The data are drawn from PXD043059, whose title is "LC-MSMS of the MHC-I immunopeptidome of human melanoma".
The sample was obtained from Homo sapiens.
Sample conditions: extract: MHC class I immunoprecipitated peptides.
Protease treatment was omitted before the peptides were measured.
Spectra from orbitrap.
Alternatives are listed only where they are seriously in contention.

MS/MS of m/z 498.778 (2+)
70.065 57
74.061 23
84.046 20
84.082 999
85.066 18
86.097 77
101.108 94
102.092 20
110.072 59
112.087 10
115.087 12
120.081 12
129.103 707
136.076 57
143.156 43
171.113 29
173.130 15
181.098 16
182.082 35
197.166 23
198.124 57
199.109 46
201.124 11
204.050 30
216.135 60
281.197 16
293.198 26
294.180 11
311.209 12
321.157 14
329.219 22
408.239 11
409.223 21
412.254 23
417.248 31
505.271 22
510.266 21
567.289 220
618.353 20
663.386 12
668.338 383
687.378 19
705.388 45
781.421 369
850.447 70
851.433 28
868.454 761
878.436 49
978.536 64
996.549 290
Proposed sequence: KSLTGTARY
Confidence: 0.99
Share of listed intensity explained: 73%
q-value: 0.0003
Neutral mass: 995.541 Da
Residues the ladder does not order: A7-R8
Labelled peaks: 74.061: T immonium | 84.082: K-NH3 immonium | 86.097: L/I immonium | 101.108: a1 | 112.087: R-NH3 immonium | 136.076: Y immonium | 173.130: SL-CO internal | 182.082: y1 | 198.124: b2-H2O | 199.109: b2-NH3 | 201.124: SL internal | 216.135: b2 | 311.209: b3-H2O | 321.157: y2-NH3 | 329.219: b3 | 408.239: b8^2 | 409.223: y3 | 412.254: b4-H2O | 510.266: y4 | 567.289: y5 | 668.338: y6 | 781.421: y7 | 850.447: y8-H2O | 851.433: y8-NH3 | 868.454: y8 | 996.549: p